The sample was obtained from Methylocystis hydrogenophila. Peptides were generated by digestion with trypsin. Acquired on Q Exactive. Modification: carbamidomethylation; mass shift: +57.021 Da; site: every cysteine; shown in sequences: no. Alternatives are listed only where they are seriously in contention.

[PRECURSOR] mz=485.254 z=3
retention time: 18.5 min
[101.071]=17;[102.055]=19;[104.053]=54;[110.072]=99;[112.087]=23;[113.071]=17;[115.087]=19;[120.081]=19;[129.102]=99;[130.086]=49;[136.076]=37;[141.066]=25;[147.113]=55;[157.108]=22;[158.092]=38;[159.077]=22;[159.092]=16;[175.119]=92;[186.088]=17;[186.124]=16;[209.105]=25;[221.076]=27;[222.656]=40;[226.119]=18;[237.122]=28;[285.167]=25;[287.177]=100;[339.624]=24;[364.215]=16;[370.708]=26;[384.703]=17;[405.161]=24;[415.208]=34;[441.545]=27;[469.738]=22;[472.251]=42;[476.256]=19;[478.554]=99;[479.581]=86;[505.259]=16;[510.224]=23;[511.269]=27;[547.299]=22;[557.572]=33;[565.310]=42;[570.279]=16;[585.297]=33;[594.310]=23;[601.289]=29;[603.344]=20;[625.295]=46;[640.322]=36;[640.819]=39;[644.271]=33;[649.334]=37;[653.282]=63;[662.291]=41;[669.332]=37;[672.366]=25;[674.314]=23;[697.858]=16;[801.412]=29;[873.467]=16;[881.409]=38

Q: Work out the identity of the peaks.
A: 287.177 [y4^2], 175.119 [y1], 479.581 [parent-NH3^3], 472.251 [y8^2], 222.656 [y3^2], 640.819 [y11-NH3^2], 158.092 [y1-NH3], 881.409 [b8], 649.334 [y11^2], 669.332 [b6], 640.322 [b11^2], 585.297 [y10^2], 285.167 [b2], 112.087 [R-NH3 immonium], 157.108 [y1-H2O], 102.055 [E immonium], 384.703 [y6-NH3^2], 101.071 [Q immonium]

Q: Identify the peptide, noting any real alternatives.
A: RQPETGPDELRR
Match confidence: 0.99

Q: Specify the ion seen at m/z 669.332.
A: m/z 669.332 corresponds to b6, i.e. the first 6 residues (RQPETG), charge 1+.

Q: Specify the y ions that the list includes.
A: y1, y3, y4, y8, y10 and y11.

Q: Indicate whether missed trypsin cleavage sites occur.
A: Missed sites: 2, after R1 and R11.

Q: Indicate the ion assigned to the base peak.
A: The ion observed at m/z 287.177 is y4^2. It represents the last 4 residues (ELRR), charge 2+.